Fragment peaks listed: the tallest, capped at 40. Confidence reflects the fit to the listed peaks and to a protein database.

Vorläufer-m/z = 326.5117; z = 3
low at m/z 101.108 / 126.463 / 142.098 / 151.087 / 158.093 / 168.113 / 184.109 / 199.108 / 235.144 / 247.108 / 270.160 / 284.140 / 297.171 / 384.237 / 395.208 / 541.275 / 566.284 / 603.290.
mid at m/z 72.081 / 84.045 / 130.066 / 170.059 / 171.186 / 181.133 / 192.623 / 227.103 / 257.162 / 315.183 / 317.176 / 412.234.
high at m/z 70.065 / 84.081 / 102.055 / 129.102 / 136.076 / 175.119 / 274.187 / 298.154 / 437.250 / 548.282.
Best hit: KWPEYVR, probability 95%
PTMs: none | Molecular formula: C47H68N12O11 | Calculated mass: 976.5131 Da | Error: +0.2 ppm | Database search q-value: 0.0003 | Protein match: 60S ribosomal protein L8 (SMACR_03419, A0A8S8ZCL8) | Position in protein: 54-60 | Measured neutral mass: 976.513 Da | Order not shown by the fragments: K1-W2
Fragment matches: {"175.119": "y1", "274.187": "y2", "437.250": "y3", "315.183": "b2", "158.093": "b2++", "412.234": "b3", "541.275": "b4", "257.162": "y2-NH3", "548.282": "y4-H2O", "297.171": "b2-H2O", "298.154": "b2-NH3", "395.208": "b3-NH3", "101.108": "a1", "384.237": "a3", "199.108": "internal-PE-CO", "227.103": "internal-PE", "284.140": "internal-WP", "70.065": "immonium P", "72.081": "immonium V", "84.045": "immonium E-H2O", "84.081": "immonium K-NH3", "102.055": "immonium E", "136.076": "immonium Y"}

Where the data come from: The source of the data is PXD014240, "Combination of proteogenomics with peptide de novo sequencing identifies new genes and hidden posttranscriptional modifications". Species sampled: Sordaria macrospora. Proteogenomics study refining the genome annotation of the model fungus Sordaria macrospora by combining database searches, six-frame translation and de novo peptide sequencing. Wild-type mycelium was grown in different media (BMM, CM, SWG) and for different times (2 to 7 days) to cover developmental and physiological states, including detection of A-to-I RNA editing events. Recorded for this sample: strain: R19027 (wild type); genotype: wild type; genome: PRJNA391581; material: mycelium; time: 7 days; medium: BMM liquid medium; method: trypsin digestion, pH 8. For digestion, trypsin was used.